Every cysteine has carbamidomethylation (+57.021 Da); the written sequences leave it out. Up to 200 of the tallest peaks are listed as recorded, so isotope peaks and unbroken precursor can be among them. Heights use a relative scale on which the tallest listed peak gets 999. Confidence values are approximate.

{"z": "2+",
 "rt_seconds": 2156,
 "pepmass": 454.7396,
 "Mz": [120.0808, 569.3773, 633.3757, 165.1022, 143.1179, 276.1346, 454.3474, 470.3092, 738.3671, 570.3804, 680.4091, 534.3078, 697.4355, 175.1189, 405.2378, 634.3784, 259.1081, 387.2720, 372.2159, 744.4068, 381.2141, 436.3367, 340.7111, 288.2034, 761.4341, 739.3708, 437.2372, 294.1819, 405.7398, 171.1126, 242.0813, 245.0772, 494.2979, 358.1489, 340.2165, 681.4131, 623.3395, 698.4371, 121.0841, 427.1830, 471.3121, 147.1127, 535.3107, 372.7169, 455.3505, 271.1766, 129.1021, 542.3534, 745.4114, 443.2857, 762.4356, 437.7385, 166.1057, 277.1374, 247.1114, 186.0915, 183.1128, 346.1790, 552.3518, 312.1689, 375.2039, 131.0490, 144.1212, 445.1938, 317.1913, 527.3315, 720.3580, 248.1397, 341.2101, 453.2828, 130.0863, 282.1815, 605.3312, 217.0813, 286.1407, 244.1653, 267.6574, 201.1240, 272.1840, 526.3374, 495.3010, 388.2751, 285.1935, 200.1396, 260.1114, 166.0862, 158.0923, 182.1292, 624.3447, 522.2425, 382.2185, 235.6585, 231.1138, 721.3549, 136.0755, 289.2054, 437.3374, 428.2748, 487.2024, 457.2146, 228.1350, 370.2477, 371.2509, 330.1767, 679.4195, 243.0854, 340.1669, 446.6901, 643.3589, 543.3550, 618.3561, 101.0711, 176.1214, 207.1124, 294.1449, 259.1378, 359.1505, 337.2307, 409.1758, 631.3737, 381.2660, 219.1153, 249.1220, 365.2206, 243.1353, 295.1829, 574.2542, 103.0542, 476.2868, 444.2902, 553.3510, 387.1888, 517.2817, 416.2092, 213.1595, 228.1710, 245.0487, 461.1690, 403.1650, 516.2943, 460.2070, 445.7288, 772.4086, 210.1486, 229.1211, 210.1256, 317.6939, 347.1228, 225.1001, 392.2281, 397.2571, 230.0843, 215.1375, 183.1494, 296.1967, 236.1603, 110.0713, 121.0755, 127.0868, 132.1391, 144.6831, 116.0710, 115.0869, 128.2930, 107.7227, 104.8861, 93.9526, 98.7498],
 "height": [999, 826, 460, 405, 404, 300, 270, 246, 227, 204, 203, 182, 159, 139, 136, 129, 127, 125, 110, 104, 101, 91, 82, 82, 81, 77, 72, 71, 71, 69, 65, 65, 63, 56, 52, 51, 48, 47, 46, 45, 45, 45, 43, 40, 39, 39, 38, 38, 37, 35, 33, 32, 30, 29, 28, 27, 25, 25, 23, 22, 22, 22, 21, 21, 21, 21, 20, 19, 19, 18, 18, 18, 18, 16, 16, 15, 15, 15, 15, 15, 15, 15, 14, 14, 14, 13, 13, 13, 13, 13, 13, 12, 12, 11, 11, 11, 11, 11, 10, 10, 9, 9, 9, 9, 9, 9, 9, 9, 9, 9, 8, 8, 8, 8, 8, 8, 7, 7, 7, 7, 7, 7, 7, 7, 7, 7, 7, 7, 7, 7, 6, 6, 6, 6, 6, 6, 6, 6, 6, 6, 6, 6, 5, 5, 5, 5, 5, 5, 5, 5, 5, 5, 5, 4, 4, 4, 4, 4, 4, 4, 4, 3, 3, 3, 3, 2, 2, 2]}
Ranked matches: {"GLDELSFK": 0.99}
Modifications: none; Molecular formula: C41H65N9O14; Error: -0.5 ppm; Matched intensity: 27%; Backbone bonds with an ion: 6 of 7; Precursor neutral mass: 907.465 Da
Peak assignments:
147.1127,y1
294.1819,y2
381.2141,y3
494.2979,y4
623.3395,y5
738.3671,y6
171.1126,b2
286.1407,b3
129.1021,y1-H2O
130.0863,y1-NH3
476.2868,y4-H2O
605.3312,y5-H2O
720.3580,y6-H2O
143.1179,a2
445.1938,int(DELS)
120.0808,imm. F
121.0841,imm. F isotope
144.1212,a2 isotope
295.1829,y2 isotope
382.2185,y3 isotope
495.3010,y4 isotope
624.3447,y5 isotope
721.3549,y6-H2O isotope
739.3708,y6 isotope

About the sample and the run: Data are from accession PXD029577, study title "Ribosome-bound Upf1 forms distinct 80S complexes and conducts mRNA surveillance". Sample origin: Saccharomyces cerevisiae. Sample conditions: method: Orbitrap Fusion Lumos, C-terminal FLAG tag dataset. Digestion protease: trypsin.